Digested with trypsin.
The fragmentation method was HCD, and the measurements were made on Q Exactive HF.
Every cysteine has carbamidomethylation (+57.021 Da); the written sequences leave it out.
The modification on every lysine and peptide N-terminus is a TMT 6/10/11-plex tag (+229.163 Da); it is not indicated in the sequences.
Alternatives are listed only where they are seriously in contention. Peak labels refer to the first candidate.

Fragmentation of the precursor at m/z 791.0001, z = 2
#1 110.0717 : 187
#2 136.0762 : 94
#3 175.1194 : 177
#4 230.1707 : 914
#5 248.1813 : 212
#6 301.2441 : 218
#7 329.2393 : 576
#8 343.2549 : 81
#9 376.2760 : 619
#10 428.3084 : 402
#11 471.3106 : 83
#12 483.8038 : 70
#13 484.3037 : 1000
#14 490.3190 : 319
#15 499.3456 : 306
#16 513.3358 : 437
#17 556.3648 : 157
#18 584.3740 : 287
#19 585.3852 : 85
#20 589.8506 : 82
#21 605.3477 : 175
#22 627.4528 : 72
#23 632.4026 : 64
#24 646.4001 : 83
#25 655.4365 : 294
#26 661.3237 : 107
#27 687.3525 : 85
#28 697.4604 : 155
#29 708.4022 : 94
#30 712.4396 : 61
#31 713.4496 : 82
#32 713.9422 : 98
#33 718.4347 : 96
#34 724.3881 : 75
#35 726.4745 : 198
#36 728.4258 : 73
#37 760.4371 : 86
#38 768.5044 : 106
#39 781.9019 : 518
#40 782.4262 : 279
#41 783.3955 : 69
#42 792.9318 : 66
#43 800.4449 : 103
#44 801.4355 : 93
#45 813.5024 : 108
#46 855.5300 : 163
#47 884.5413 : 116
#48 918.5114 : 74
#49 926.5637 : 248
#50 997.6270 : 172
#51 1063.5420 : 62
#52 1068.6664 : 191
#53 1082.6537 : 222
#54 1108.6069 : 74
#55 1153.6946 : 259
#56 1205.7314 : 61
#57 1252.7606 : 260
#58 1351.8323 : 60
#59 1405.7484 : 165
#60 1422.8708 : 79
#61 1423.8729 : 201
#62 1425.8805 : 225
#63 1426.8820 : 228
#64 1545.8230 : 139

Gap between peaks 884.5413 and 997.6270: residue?
Peak-to-peak difference 113.0857; matches leucine or isoleucine (L/I), residue mass 113.0841.

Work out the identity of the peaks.
y1: 376.28
y2: 513.34
y3: 584.37
y4: 697.46
y6: 855.53
y7: 926.56
y9: 1082.65
y10: 1153.69
y11: 1252.76
b1: 329.24
b2: 428.31
b3: 499.35
b4: 556.36
b5: 655.44
b6: 726.47
b7: 813.50
b8: 884.54
b9: 997.63
b10: 1068.67
b11: 1205.73
a1: 301.24
immonium H: 110.07
cleaved tag: 230.17

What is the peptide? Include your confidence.
VVAGVASALAHK (prob. 99%)